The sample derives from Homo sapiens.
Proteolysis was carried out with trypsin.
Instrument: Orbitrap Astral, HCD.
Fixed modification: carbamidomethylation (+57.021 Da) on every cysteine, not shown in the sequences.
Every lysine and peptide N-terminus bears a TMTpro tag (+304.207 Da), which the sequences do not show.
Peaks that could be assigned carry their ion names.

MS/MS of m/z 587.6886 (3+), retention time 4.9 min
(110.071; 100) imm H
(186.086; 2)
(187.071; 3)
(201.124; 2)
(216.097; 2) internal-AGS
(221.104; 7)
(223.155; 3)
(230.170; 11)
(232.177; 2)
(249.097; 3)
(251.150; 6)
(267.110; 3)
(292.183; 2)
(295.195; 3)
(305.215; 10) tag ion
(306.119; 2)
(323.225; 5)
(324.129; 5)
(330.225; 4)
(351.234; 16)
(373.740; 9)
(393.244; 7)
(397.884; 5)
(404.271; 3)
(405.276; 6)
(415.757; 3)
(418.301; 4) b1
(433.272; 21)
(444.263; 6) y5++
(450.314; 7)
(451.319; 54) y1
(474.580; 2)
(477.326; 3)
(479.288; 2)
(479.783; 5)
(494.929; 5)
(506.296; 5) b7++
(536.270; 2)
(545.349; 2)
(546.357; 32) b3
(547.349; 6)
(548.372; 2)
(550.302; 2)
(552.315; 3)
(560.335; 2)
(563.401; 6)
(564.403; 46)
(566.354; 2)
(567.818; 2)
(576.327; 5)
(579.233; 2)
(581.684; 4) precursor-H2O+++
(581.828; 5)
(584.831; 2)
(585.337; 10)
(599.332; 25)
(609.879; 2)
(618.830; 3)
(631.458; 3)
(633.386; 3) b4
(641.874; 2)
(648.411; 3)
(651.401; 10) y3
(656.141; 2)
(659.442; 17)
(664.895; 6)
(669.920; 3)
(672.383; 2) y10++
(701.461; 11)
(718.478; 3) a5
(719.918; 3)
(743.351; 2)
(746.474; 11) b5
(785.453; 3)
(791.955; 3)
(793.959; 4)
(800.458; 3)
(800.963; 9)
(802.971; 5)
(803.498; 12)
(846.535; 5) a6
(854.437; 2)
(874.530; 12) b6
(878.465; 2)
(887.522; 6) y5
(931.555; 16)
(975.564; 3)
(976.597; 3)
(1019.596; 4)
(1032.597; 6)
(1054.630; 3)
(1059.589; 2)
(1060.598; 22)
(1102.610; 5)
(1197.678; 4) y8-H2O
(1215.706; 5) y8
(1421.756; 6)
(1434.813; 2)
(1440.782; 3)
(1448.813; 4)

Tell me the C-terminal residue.
It is lysine (K).

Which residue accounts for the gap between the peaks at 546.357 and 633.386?
The residue matching the gap of 87.029 is serine (S), residue mass 87.032.

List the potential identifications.
LAGSLQHVAEK, probability 99%

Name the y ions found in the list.
y1, y3, y5, y8 and y10.